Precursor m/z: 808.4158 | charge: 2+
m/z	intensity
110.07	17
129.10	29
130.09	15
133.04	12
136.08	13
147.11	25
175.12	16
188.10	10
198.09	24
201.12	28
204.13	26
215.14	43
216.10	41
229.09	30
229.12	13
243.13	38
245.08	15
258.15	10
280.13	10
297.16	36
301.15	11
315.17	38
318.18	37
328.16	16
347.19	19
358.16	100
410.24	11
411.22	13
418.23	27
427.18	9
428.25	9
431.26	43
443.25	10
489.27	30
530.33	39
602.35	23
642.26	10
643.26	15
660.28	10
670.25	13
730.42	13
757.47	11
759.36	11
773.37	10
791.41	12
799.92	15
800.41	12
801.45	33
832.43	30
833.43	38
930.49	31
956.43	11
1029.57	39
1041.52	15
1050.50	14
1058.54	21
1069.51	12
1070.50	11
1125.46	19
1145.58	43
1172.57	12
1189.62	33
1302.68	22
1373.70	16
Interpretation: IEDLSQQ(+0.98)AQLAAAEK
Confidence: very high
Close rivals: none
Modified residues: deamidation on Q7
Chemical formula: C68H114N18O27
Theoretical neutral mass: 1614.8101 Da
Bonds covered: 12 of 14
Protein match: Nascent polypeptide-associated complex subunit alpha (Naca, Q60817)
Location: 128-142
Residues whose order the peaks leave open: I1-E2, A13-E14
Interpreted peaks: 129.10 is y1-H2O; 130.09 is y1-NH3; 147.11 is y1; 215.14 is a2; 243.13 is b2; 258.15 is y2-H2O; 347.19 is y3; 358.16 is b3; 418.23 is y4; 489.27 is y5; 602.35 is y6; 730.42 is y7; 801.45 is y8; 930.49 is y9; 1041.52 is y10-NH3; 1058.54 is y10; 1145.58 is y11; 1373.70 is y13

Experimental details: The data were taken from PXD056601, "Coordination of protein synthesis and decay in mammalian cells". The sample was obtained from Mus musculus. Digestion: trypsin. The fragmentation method was HCD, and the measurements were made on Orbitrap Exploris 480.